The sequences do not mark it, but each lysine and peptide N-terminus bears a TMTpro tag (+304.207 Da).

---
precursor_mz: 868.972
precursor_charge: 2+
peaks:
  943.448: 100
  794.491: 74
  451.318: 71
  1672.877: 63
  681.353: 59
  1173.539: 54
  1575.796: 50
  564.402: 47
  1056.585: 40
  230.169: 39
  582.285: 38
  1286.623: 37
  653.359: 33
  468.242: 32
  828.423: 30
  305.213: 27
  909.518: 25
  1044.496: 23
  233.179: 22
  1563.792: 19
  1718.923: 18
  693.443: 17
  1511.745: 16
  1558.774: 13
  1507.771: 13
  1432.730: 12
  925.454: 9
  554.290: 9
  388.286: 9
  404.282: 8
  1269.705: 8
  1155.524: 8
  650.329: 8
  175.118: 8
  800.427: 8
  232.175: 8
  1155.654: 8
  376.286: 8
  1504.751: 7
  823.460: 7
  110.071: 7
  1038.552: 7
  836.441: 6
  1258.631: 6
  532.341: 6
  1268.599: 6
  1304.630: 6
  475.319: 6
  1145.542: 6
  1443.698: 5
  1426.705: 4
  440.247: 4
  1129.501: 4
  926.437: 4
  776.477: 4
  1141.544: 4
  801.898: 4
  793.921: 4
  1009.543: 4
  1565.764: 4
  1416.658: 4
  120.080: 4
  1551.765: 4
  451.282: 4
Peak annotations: {"451.32": "y1+ +K", "564.40": "y2+ +L", "693.44": "y3+ +E", "794.49": "y4+ +T", "909.52": "y5+ +D", "1056.59": "y6+ +F", "1155.65": "y7+ +V", "1269.71": "y8+ +N", "468.24": "b1+ +M(diox)", "582.29": "b2+ +N", "681.35": "b3+ +V", "828.42": "b4+ +F", "943.45": "b5+ +D", "1044.50": "b6+ +T", "1173.54": "b7+ +E", "1286.62": "b8+ +L", "776.48": "y4-H2O+", "1155.52": "b7-H2O+", "440.25": "a1+", "554.29": "a2+", "653.36": "a3+", "800.43": "a4+", "1145.54": "a7+", "1258.63": "a8+", "120.08": "immonium F", "305.21": "tag ion"}
Proposed peptides:
1. M(diox)NVFDTELK (90%)
Theoretical neutral mass: 1735.9312 Da | Explained intensity: 64% | Backbone bonds with an ion: 8 of 8 | Taxon: Mus musculus

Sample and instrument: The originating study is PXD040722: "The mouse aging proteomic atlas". Biological source: Mus musculus. Conditions of this sample: strain: C57BL/6J; genotype: wild type; mixed in run: ages 6, 15, 24 and 30 months. Enzymatic digestion was performed using trypsin. The instrument used was Orbitrap Fusion Lumos.